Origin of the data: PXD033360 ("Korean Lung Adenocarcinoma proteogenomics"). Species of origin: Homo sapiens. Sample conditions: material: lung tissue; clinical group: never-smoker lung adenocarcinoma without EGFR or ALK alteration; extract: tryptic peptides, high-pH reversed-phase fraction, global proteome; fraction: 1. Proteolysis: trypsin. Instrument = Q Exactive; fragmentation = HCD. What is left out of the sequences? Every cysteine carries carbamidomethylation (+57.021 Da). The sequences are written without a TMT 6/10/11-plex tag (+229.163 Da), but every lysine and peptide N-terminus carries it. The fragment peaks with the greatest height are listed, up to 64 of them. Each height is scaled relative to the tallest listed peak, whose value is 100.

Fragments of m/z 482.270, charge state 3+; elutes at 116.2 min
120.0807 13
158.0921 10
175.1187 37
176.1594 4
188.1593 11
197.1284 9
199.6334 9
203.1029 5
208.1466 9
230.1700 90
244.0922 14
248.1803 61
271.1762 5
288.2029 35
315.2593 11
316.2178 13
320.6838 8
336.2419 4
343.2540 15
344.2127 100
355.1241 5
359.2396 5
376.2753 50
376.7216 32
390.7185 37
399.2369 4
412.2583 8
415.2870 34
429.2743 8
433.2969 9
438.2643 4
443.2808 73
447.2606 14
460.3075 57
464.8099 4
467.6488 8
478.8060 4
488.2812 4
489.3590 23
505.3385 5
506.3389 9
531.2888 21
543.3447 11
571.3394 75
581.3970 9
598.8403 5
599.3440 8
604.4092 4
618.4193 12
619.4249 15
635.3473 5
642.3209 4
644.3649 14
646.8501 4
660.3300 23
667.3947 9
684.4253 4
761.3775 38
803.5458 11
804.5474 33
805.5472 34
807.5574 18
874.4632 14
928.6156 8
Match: NVQLTENEIR (99%)
Mods: only the fixed ones | Calculated monoisotopic mass: 1443.7884 Da | Intensity explained: 50% | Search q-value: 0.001 | Protein: Serine/threonine-protein phosphatase PP1-alpha catalytic subunit (PPP1CA, P62136) | Species: Homo sapiens | Neutral mass: 1443.788 Da | Order not fixed by the main ion series: N7-E8
Matched peaks:
ion	m/z
y1-NH3+	158.0921
y1+	175.1187
whole tag	230.1700
internal-EN	244.0922
y2-NH3+	271.1762
y2+	288.2029
a1+	316.2178
b1+	344.2127
y3-H2O+	399.2369
a2+	415.2870
b2+	443.2808
y4+	531.2888
a3+	543.3447
b3+	571.3394
y5-H2O+	642.3209
y5+	660.3300
b4-NH3+	667.3947
b4+	684.4253
y6+	761.3775
y7+	874.4632